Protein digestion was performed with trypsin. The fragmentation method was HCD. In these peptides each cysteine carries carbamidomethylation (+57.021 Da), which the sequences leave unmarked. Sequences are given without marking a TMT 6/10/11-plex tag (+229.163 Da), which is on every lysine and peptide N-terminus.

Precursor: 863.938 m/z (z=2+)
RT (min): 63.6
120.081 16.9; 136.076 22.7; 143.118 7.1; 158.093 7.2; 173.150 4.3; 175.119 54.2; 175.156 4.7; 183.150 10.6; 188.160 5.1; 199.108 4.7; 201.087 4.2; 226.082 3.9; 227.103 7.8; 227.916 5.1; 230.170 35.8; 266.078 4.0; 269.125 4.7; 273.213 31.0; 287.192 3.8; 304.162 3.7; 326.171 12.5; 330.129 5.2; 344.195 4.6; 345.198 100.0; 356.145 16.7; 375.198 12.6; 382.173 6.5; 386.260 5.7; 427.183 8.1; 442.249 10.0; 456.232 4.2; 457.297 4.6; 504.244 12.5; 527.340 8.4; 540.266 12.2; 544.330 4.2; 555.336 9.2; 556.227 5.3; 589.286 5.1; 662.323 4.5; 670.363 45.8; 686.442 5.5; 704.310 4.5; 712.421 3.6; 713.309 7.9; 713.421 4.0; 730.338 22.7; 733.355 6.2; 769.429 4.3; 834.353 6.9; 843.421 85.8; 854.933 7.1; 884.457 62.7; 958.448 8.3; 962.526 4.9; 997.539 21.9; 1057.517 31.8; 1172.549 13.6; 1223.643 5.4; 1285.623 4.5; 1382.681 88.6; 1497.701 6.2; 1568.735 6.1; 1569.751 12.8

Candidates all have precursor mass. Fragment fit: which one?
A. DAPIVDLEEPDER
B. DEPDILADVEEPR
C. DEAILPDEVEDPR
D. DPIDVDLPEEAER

Choice D, DPIDVDLPEEAER.

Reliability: 0.99
Marked peaks:
- 175.119: y1
- 304.162: y2
- 375.198: y3
- 504.244: y4
- 730.338: y6
- 843.421: y7
- 958.448: y8
- 1057.517: y9
- 1172.549: y10
- 1285.623: y11
- 1382.681: y12
- 345.198: b1
- 442.249: b2
- 555.336: b3
- 670.363: b4
- 769.429: b5
- 884.457: b6
- 997.539: b7
- 1223.643: b9
- 158.093: y1-NH3
- 713.309: y6-NH3
- 527.340: a3
- 854.933: prec-H2O++
- 199.108: internal-PE-CO
- 201.087: internal-EA
- 227.103: internal-PE
- 326.171: internal-PID
- 330.129: internal-DVD
- 356.145: internal-PEE
- 427.183: internal-PEEA
- 540.266: internal-PIDVD
- 556.227: internal-PEEAE
- 230.170: whole tag